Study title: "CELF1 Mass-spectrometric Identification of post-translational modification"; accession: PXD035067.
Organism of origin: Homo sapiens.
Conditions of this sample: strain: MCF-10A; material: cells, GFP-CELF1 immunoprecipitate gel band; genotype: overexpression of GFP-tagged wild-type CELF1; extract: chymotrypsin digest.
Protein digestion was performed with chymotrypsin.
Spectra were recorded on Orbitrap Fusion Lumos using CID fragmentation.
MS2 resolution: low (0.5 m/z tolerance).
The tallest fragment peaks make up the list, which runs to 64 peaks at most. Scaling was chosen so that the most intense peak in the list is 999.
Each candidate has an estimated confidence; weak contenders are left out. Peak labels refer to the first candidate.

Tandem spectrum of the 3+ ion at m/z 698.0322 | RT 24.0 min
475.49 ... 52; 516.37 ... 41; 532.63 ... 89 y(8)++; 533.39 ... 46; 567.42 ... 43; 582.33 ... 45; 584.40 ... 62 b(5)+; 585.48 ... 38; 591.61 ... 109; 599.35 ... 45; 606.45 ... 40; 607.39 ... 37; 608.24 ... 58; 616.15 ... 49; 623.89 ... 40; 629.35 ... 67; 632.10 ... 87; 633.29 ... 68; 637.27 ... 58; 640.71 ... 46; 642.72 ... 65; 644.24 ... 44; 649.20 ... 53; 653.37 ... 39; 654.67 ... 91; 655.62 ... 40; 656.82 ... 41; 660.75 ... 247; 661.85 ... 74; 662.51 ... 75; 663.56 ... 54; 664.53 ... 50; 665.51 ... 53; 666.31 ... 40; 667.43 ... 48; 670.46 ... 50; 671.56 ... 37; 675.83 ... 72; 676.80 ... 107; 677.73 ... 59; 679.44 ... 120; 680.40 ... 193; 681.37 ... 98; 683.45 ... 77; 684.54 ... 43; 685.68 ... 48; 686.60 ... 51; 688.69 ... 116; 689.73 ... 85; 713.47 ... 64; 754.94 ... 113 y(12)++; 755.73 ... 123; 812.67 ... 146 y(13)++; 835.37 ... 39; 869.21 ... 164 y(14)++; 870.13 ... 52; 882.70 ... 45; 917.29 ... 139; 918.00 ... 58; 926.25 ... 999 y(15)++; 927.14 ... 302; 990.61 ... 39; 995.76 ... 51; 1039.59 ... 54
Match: IKNLDDTIDDEKLRKEF - high, 99%
Chemical formula: C91H150N24O32
Monoisotopic mass: 2091.0848 Da
Precursor mass error: -4.8 ppm
Explained intensity: 28%
Bonds covered: 5 of 16
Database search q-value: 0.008
Organism: Homo sapiens
Observed mass: 2091.075 Da